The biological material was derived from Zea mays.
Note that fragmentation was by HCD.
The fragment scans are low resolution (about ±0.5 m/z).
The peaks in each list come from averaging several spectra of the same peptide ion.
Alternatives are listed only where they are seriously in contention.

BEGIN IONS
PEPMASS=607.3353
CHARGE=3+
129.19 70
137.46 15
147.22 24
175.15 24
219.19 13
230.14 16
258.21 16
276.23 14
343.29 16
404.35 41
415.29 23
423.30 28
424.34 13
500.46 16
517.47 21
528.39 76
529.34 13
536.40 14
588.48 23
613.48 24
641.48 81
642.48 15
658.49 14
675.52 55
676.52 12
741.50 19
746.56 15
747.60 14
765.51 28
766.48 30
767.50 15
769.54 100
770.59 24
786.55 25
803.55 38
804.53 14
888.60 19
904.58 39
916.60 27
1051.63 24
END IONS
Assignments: 769.54 = b6, 641.48 = b5, 528.39 = b4, 129.19 = a1 or y1-18, 675.52 = y7, 404.35 = y4, 904.58 = y9, 803.55 = y8, 916.60 = b7, 786.55 = y8-17, 770.59 = b6 isotope, 613.48 = a5, 1051.63 = y10, 147.22 = y1, 415.29 = b3, 588.48 = y6, 517.47 = y5, 741.50 = a6, 888.60 = a7, 258.21 = a2, 642.48 = b5 isotope, 658.49 = y7-17, 804.53 = y8 isotope, 529.34 = b4 isotope, 676.52 = y7 isotope
Sequence: REELLQFTQSAISGLK
Conf.: secure, 99%
Modifications: none
Formula: C80H134N22O26
Calculated mass: 1818.9840 Da
Bond coverage: 11 of 15
Order taken from the database: R1-E3, S13-L15